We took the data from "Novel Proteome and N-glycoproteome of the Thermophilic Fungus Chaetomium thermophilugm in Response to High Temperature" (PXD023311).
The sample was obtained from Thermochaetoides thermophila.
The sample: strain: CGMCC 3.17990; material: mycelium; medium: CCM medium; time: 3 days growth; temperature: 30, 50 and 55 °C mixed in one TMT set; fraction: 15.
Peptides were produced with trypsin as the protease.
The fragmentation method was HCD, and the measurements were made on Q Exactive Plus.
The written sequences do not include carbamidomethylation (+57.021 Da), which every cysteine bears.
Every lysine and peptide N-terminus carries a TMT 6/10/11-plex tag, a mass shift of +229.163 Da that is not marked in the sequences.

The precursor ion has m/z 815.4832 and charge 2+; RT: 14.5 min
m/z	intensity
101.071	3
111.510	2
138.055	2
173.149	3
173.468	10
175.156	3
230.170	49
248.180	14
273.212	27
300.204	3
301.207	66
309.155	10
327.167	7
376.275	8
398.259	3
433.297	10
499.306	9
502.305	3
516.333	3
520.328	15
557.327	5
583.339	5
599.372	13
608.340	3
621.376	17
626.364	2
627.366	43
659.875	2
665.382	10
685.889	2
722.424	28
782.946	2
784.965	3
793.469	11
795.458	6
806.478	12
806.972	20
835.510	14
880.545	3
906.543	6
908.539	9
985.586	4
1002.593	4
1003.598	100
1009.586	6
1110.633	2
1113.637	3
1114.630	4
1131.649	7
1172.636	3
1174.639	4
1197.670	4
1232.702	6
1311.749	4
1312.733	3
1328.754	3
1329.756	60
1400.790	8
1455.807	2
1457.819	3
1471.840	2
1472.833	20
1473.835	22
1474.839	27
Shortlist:
1) APTQPALTTSGK: 0.99
Modified residues: only the fixed ones; Chemical formula: C66[13C]8H126N16[15N]2O22; Precursor mass error: +0.9 ppm; Explained intensity: 78%; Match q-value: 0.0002; Protein: Nucleoporin NUP145 (NUP145, G0SAK3); Taxon: Chaetomium thermophilum; Observed mass: 1628.952 Da; Order not fixed by the main ion series: none
Annotated peaks:
y8: 1003.598
b1: 301.207
y11: 1329.756
intact tag: 230.170
b4: 627.366
y5: 722.424
a1: 273.212
precursor-NH3++: 806.972
y4: 621.376
y3: 520.328
y6: 835.510
a4: 599.372
precursor-H2O++: 806.478
y2: 433.297
PTQ-H2O internal: 309.155
y11++: 665.382
b3: 499.306
b7: 908.539
y1: 376.275
y9: 1131.649
PTQ internal: 327.167
b8: 1009.586
b6: 795.458
y7: 906.543
y10: 1232.702
y9-H2O++: 557.327
b10: 1197.670
y9-NH3: 1114.630
y8-H2O: 985.586
y11-H2O: 1311.749
y8++: 502.305
a7: 880.545
y11-NH3: 1312.733
imm Q: 101.071
y9-H2O: 1113.637
y10-NH3++: 608.340
b2: 398.259
b9: 1110.633